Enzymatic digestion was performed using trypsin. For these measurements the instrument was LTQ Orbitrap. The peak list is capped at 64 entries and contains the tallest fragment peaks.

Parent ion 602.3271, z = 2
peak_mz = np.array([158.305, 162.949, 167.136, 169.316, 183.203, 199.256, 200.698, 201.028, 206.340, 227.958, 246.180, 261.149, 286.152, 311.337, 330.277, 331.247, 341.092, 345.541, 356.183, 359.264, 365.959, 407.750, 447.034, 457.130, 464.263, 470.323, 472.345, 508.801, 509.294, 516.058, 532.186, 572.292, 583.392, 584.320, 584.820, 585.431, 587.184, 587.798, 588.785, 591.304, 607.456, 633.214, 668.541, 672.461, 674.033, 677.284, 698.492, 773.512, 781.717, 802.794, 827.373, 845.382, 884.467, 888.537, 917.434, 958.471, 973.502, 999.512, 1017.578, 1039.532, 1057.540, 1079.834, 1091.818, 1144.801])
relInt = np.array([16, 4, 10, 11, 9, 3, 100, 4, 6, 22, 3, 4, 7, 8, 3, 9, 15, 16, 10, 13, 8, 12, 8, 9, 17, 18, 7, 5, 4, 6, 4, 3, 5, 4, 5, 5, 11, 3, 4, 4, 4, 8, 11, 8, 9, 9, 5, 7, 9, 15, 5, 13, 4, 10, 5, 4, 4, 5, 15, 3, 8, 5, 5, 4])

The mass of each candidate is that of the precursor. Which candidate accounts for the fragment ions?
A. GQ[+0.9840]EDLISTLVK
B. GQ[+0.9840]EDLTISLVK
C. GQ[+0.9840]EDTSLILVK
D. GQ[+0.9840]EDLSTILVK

It's C: GQ[+0.9840]EDTSLILVK.

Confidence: confident, 98%
Fragment assignments: 246.180 (y2) | 359.264 (y3) | 472.345 (y4) | 509.294 (y9 2+) | 532.186 (b5) | 585.431 (y5) | 672.461 (y6) | 773.512 (y7) | 827.373 (b8-H2O) | 845.382 (b8) | 888.537 (y8) | 958.471 (b9) | 1017.578 (y9) | 1039.532 (b10-H2O) | 1057.540 (b10)